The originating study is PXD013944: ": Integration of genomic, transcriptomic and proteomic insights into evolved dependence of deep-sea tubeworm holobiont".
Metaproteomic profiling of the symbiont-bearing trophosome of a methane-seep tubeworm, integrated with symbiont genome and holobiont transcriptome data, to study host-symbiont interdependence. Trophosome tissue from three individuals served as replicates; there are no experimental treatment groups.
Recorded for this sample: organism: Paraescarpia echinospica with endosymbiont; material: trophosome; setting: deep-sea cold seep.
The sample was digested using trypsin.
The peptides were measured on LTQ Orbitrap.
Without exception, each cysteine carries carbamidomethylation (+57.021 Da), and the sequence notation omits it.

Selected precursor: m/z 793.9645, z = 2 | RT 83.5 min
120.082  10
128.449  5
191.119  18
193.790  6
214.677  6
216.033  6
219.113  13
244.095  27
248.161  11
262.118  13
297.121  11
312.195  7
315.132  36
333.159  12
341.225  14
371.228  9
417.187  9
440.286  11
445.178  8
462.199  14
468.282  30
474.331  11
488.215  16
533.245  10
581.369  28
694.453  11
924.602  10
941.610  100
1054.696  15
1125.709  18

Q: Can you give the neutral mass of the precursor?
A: 1585.914 Da = 2 × (m/z − 1.00728).

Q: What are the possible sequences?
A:
1) AFNEALPLTGVILTK [very strong, 99%]

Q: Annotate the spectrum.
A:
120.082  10 immonium F
128.449  5 unknown
191.119  18 a2
193.790  6 unknown
214.677  6 unknown
216.033  6 unknown
219.113  13 b2
244.095  27 internal NE
248.161  11 y2
262.118  13 internal FN
297.121  11 internal NEA-H2O
312.195  7 internal PLT
315.132  36 internal NEA
333.159  12 b3
341.225  14 unknown
371.228  9 internal LTGV
417.187  9 unknown
440.286  11 unknown
445.178  8 b4-NH3
462.199  14 b4
468.282  30 internal PLTGV
474.331  11 y4
488.215  16 unknown
533.245  10 b5
581.369  28 internal PLTGVI
694.453  11 unknown
924.602  10 unknown
941.610  100 y9
1054.696  15 y10
1125.709  18 y11

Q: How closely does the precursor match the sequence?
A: The expected m/z is 793.9612, making the error +4.1 ppm.

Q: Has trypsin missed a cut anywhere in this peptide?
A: No.